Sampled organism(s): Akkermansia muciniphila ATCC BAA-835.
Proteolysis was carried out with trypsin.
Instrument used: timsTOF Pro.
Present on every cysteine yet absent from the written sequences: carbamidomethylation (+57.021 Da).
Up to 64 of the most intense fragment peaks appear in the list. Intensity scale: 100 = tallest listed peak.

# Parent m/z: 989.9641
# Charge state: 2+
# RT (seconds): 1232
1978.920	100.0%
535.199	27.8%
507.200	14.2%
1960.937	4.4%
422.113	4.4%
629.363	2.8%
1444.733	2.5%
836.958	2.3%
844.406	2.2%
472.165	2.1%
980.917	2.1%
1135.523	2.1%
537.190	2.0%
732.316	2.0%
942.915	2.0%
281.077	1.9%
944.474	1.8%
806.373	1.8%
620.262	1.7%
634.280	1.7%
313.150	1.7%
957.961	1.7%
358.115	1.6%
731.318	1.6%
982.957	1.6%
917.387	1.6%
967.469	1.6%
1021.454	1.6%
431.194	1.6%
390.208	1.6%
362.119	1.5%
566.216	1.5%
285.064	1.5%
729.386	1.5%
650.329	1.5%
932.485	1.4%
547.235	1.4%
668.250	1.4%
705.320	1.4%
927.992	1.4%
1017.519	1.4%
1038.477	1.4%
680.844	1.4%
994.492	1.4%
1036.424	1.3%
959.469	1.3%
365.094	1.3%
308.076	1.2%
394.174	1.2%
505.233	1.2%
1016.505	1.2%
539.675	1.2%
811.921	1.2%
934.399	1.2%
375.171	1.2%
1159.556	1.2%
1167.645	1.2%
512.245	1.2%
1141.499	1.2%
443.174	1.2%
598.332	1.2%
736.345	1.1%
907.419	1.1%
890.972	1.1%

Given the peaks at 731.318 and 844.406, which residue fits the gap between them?
A gap of 113.088 fits leucine or isoleucine (L/I), residue mass 113.084.

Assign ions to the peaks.
mz,ion
390.208,y3 +GWK
505.233,y4 +N(+0.98)
634.280,y5 +E
705.320,y6 +A
806.373,y7 +T
907.419,y8 +T
1135.523,y10 +VE
1444.733,y13 +PVI
308.076,b2 +M(+15.99)C
365.094,b3 +G
422.113,b4 +G
535.199,b5 +I
731.318,b7 +PV
844.406,b8 +I
358.115,b4-CH4SO
507.200,a5
957.961,precursor-CH4SO^2+
1978.920,precursor

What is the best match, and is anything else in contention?
  M(+15.99)CGGIPVIVETTAEN(+0.98)GWK: highly likely, 95%